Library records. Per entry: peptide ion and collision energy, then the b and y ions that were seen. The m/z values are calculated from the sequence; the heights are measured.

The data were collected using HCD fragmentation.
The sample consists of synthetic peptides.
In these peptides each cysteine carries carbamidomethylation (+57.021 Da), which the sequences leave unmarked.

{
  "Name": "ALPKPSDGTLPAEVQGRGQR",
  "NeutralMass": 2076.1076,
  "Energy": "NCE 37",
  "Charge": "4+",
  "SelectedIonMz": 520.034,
  "mzs": [175.119, 185.128, 282.181, 287.164, 351.194, 360.199, 366.532, 400.728, 465.249, 500.768, 549.294, 556.620, 573.322, 599.318, 605.836, 656.360, 684.871, 701.380, 742.384, 766.409, 785.900, 800.449, 834.427, 867.457, 929.491, 1097.581],
  "intensities": [5, 5, 1, 1, 2, 2, 14, 8, 10, 24, 100, 3, 1, 2, 5, 2, 14, 1, 5, 1, 7, 1, 20, 6, 1, 1],
  "assignment": ["y1", "b2", "b3", "y5^2", "y6^2", "y3", "y10^3", "y7^2", "y8^2", "y9^2", "y10^2", "y16^3", "y5", "y17^3", "y11^2", "y12^2", "y13^2", "y6", "y14^2", "b8", "y15^2", "y7", "y16^2", "b9", "y8", "y10"]
}

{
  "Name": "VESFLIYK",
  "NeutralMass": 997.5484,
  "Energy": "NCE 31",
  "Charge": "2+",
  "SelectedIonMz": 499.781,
  "mzs": [147.113, 229.118, 310.176, 316.150, 342.210, 423.260, 450.247, 463.219, 536.344, 576.303, 683.413, 770.445, 899.487],
  "intensities": [41, 78, 100, 8, 1, 44, 1, 1, 21, 3, 13, 98, 40],
  "assignment": ["y1", "b2", "y2", "b3", "y5^2", "y3", "y7^2", "b4", "y4", "b5", "y5", "y6", "y7"]
}

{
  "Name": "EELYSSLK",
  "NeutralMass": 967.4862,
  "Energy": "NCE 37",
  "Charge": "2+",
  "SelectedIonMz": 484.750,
  "mzs": [147.113, 259.092, 260.197, 347.229, 434.261, 597.324, 710.408, 839.451],
  "intensities": [57, 20, 40, 37, 100, 84, 34, 4],
  "assignment": ["y1", "b2", "y2", "y3", "y4", "y5", "y6", "y7"]
}

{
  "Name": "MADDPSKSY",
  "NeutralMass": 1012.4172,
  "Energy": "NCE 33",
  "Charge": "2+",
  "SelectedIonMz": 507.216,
  "mzs": [182.081, 203.085, 269.113, 291.150, 318.112, 397.208, 433.139, 484.240, 530.192, 581.293, 617.224, 696.320, 745.319, 811.347, 832.351, 882.384],
  "intensities": [23, 44, 16, 4, 18, 24, 12, 13, 2, 100, 2, 21, 1, 32, 5, 37],
  "assignment": ["y1", "b2", "y2", "y5^2", "b3", "y3", "b4", "y4", "b5", "y5", "b6", "y6", "b7", "y7", "b8", "y8"]
}

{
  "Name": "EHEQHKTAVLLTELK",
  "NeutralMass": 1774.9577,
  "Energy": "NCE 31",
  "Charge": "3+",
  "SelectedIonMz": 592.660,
  "mzs": [147.113, 260.197, 267.109, 395.186, 490.287, 603.371, 661.269, 716.455, 755.435, 758.891, 789.364, 815.524, 886.561, 987.608],
  "intensities": [100, 59, 36, 34, 43, 32, 11, 56, 34, 12, 17, 19, 46, 45],
  "assignment": ["y1", "y2", "b2", "b6^2", "y4", "y5", "b5", "y6", "y13^2", "b13^2", "b6", "y7", "y8", "y9"]
}

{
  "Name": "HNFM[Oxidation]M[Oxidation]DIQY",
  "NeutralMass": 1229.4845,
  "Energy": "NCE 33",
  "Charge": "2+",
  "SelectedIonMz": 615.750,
  "mzs": [182.081, 252.109, 273.610, 310.140, 347.128, 399.178, 404.641, 546.213, 693.248, 808.275, 921.359, 1049.418],
  "intensities": [38, 16, 16, 12, 19, 15, 44, 41, 11, 100, 26, 6],
  "assignment": ["y1", "b2", "b4^2", "y2", "b5^2", "b3", "b6^2", "b4", "b5", "b6", "b7", "b8"]
}

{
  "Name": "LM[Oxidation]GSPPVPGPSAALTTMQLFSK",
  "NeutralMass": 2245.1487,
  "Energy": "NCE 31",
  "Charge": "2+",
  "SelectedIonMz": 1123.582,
  "mzs": [147.113, 234.145, 261.127, 318.148, 381.213, 405.180, 494.297, 502.233, 622.356, 698.354, 753.396, 774.908, 854.444, 921.495, 955.492, 965.011, 1068.576, 1139.613, 1210.650, 1394.735, 1451.756, 1548.809, 1647.877, 1841.983],
  "intensities": [9, 14, 8, 4, 21, 12, 10, 3, 7, 36, 3, 16, 5, 100, 8, 11, 5, 4, 4, 8, 5, 69, 3, 6],
  "assignment": ["y1", "y2", "b2", "b3", "y3", "b4", "y4", "b5", "y5", "b7", "y6", "y15^2", "y7", "y18^2", "y8", "y19^2", "y9", "y10", "y11", "y13", "y14", "y15", "y16", "y18"]
}

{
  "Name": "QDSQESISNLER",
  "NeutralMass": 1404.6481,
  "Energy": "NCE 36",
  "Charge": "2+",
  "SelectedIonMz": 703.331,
  "mzs": [175.119, 244.093, 304.162, 331.125, 417.246, 459.183, 531.289, 618.321, 731.405, 818.437, 947.479, 1075.538, 1162.570, 1277.597],
  "intensities": [39, 22, 12, 17, 12, 1, 14, 85, 33, 100, 67, 17, 42, 11],
  "assignment": ["y1", "b2", "y2", "b3", "y3", "b4", "y4", "y5", "y6", "y7", "y8", "y9", "y10", "y11"]
}

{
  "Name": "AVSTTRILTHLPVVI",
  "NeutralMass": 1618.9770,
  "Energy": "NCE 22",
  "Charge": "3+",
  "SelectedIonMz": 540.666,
  "mzs": [132.102, 171.113, 231.170, 258.145, 308.674, 427.292, 540.812, 597.354, 631.403, 645.880, 681.927, 695.414, 725.443, 729.425, 744.948, 774.977, 778.482, 842.509, 943.557, 1080.616, 1193.700],
  "intensities": [35, 9, 10, 1, 1, 2, 37, 14, 1, 3, 4, 75, 44, 1, 100, 1, 1, 1, 1, 1, 2],
  "assignment": ["y1", "b2", "y2", "b3", "b6^2", "y4", "b10^2", "b11^2", "y11^2", "b12^2", "y12^2", "b13^2", "y13^2", "b7", "b14^2", "y14^2", "y7", "b8", "b9", "b10", "b11"]
}